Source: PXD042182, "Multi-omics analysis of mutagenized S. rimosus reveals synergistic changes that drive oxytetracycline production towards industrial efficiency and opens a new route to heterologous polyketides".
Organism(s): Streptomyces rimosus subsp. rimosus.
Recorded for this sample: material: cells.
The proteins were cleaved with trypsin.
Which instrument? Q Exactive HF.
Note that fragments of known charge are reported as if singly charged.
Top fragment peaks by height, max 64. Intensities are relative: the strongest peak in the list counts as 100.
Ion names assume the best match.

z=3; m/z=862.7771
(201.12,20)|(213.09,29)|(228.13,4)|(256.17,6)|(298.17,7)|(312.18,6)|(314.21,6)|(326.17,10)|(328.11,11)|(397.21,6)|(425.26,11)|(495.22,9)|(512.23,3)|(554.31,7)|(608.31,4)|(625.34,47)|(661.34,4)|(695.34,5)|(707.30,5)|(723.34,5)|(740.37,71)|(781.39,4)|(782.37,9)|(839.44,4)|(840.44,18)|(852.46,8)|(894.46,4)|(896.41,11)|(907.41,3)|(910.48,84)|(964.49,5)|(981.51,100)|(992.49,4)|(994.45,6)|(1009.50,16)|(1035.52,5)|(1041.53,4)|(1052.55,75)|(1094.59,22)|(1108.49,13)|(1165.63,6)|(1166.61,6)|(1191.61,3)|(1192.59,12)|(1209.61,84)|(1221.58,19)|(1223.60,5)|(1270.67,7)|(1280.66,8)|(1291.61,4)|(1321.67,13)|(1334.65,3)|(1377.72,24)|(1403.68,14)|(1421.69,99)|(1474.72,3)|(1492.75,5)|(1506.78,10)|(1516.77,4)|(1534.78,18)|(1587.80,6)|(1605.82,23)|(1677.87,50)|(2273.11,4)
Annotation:
1421.69,b13
1209.61,b11
910.48,y8
1052.55,y10
740.37,y6
625.34,y5
213.09,DP internal
1377.72,y13
1605.82,b15
1094.59,b10
201.12,b2
1534.78,b14
1403.68,b13-H2O
1192.59,b11-NH3
425.26,y3
328.11,DPD internal
326.17,LDP internal
1506.78,a14
495.22,HELD internal
852.46,b8
1280.66,y12
554.31,y4
1165.63,y11
314.21,b3
1587.80,b15-H2O
312.18,y2
397.21,PDIA internal
256.17,IAA internal
723.34,y6-NH3
1035.52,y10-NH3
1492.75,y14
839.44,y7
1516.77,b14-H2O
608.31,y5-NH3
228.13,LN internal
2273.11,y21
1191.61,b11-H2O
Likeliest peptide: SLLNSSLHELDPDIAAAVDAELHR [99%]
Chemical formula: C111H180N32O39
Calculated monoisotopic mass: 2585.3085 Da
Matched intensity: 70%
Bonds covered: 16 of 23
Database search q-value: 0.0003
Source protein: Serine hydroxymethyltransferase (glyA1, A0ABY3YXY0)
Position in protein: 2-25
Species: Streptomyces rimosus
Precursor neutral mass: 2585.309 Da
Residues the ladder does not order: S1-L2, N4-H8, E9-L10, H23-R24